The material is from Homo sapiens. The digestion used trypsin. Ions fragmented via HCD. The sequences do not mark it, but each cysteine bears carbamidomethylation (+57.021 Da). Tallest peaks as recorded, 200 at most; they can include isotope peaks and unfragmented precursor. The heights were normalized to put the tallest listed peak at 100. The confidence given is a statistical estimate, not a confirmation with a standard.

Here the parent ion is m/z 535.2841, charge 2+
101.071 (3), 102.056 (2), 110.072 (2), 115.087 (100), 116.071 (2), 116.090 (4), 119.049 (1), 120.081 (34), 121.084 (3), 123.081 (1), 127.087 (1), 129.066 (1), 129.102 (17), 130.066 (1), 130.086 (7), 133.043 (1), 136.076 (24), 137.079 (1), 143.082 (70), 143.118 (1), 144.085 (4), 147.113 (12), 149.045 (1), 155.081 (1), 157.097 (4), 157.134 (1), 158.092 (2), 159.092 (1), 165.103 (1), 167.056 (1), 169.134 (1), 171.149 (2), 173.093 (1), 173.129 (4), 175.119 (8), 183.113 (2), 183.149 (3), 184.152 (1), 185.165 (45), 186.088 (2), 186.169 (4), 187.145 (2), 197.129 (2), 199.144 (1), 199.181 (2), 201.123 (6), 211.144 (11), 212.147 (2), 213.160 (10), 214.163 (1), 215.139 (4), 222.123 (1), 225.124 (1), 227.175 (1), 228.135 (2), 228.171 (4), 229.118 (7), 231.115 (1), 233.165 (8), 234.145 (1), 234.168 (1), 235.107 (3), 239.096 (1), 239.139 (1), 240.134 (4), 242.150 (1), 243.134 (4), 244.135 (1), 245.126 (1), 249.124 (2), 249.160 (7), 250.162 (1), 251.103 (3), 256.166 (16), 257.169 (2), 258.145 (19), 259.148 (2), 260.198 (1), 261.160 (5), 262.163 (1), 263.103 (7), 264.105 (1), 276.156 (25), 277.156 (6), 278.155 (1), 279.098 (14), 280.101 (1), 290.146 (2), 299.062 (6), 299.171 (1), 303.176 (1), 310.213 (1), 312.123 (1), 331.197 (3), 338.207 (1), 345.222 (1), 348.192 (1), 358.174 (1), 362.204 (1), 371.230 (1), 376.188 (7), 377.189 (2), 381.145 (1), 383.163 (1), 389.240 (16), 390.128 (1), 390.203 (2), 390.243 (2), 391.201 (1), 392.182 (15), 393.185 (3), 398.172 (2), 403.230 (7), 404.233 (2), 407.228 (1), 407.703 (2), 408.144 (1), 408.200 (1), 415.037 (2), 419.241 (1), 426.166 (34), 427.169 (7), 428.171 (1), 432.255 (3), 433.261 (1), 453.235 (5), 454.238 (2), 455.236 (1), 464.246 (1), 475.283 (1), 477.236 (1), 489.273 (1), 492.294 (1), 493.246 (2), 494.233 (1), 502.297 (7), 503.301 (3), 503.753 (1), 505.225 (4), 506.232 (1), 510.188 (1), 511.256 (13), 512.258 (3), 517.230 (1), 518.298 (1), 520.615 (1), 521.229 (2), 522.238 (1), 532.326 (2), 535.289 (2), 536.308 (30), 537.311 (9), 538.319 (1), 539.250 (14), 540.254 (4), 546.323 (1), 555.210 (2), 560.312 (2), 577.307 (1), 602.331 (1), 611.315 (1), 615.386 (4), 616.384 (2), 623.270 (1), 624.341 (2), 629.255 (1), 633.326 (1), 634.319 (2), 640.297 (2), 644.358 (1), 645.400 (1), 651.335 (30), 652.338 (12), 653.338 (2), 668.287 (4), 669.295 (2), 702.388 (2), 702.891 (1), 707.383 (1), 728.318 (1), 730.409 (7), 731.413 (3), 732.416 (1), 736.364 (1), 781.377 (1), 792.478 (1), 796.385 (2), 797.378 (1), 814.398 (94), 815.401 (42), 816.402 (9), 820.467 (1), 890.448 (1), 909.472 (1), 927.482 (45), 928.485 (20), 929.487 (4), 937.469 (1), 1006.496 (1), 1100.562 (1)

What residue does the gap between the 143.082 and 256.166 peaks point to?
For a gap of 113.084, the match is leucine or isoleucine (L/I), with residue mass 113.084.

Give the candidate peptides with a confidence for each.
(+43.01)-VIYDFIEK (confidence 99%)

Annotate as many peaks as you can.
147.113: y1; 276.156: y2; 389.240: y3; 651.335: y5; 814.398: y6; 407.703: y6^2; 927.482: y7; 464.246: y7^2; 143.082: b1; 256.166: b2; 129.102: y1-18; 130.086: y1-17; 258.145: y2-18; 371.230: y3-18; 518.298: y4-18; 633.326: y5-18; 796.385: y6-18; 797.378: y6-17; 909.472: y7-18; 115.087: a1; 228.171: a2; 215.139: int. IE-28; 225.124: int. IE-18; 233.165: int. FI-28; 235.107: int. DF-28; 243.134: int. IE; 249.160: int. IY-28; 251.103: int. YD-28; 261.160: int. FI; 263.103: int. DF; 277.156: int. IY; 279.098: int. YD; 376.188: int. DFI; 390.203: int. FIE; 392.182: int. IYD; 426.166: int. YDF; 505.225: int. DFIE; 539.250: int. IYDF; 102.056: immonium E; 120.081: immonium F; 136.076: immonium Y; 116.090: a1 isotope; 121.084: immonium F isotope; 137.079: immonium Y isotope; 144.085: b1 isotope; 234.168: int. FI-28 isotope; 244.135: int. IE isotope; 250.162: int. IY-28 isotope; 257.169: b2 isotope; 259.148: y2-18 isotope; 262.163: int. FI isotope; 264.105: int. DF isotope; 280.101: int. YD isotope; 377.189: int. DFI isotope; 390.243: y3 isotope; 393.185: int. IYD isotope; 427.169: int. YDF isotope; 428.171: int. YDF 2nd isotope; 506.232: int. DFIE isotope; 540.254: int. IYDF isotope; 652.338: y5 isotope; 653.338: y5 2nd isotope; 815.401: y6 isotope; 816.402: y6 2nd isotope; 928.485: y7 isotope; 929.487: y7 2nd isotope